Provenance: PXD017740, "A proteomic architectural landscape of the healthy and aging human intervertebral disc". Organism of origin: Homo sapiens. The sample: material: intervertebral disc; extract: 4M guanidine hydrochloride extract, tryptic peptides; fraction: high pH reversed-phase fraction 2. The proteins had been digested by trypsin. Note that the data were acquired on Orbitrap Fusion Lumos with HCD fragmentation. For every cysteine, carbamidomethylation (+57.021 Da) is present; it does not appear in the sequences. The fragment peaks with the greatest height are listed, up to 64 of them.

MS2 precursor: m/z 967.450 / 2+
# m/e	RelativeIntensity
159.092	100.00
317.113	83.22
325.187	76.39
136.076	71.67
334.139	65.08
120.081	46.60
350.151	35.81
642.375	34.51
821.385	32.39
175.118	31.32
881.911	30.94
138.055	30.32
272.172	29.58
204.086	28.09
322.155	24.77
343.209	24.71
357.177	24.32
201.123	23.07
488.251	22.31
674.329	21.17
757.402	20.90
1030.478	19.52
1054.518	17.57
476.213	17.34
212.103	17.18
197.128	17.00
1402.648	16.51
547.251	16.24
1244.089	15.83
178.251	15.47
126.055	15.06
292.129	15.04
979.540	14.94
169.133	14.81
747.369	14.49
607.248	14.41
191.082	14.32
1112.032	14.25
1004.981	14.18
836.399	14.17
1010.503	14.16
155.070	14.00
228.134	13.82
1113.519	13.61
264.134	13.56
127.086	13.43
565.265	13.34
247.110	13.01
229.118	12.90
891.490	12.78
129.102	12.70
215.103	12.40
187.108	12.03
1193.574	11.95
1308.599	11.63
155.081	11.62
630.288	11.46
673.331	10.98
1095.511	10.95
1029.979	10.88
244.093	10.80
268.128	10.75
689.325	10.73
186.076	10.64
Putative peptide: ASYSGVSLFSNPVQYWE
ID confidence: 60%
Peaks accounted for:
- y2, 334.139
- y6, 821.385
- b6, 565.265
- b11, 1113.519
- y4-H2O, 607.248
- b6-H2O, 547.251
- b8-H2O, 747.369
- b11-H2O, 1095.511
- internal PVQ, 325.187
- internal PVQY, 488.251
- internal PVQYW, 674.329
- immonium F, 120.081
- immonium Y, 136.076
- immonium W, 159.092